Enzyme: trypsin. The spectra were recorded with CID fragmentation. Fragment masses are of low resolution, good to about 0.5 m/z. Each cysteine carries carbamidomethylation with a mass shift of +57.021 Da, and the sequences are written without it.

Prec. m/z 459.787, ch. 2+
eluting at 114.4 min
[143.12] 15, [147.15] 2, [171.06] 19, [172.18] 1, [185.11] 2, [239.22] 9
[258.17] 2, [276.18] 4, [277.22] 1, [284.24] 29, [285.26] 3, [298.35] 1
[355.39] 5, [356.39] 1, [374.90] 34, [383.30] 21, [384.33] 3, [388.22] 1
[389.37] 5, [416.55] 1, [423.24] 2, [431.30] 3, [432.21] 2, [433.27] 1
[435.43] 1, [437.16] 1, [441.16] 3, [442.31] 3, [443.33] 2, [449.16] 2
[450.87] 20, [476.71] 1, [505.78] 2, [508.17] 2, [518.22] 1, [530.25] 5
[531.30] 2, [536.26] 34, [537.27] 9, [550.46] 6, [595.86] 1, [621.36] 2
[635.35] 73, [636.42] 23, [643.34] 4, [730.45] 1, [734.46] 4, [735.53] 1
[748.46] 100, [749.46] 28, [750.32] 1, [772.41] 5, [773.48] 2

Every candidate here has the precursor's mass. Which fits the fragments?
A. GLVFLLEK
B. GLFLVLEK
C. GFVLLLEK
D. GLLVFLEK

Answer: D
The b and y ion matches total 10 for A, 10 for B, 7 for C and 14 for D.

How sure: almost certain
Identified fragments:
m/z 143.12: a2
m/z 171.06: b2
m/z 276.18: y2
m/z 284.24: b3
m/z 355.39: a4
m/z 374.90: y6^2
m/z 383.30: b4
m/z 384.33: b4 M+1
m/z 389.37: y3
m/z 431.30: y7^2
m/z 450.87: prec-H2O^2
m/z 530.25: b5
m/z 531.30: b5 M+1
m/z 536.26: y4
m/z 537.27: y4 M+1
m/z 635.35: y5
m/z 636.42: y5 M+1
m/z 643.34: b6
m/z 748.46: y6
m/z 749.46: y6 M+1
m/z 772.41: b7
m/z 773.48: b7 M+1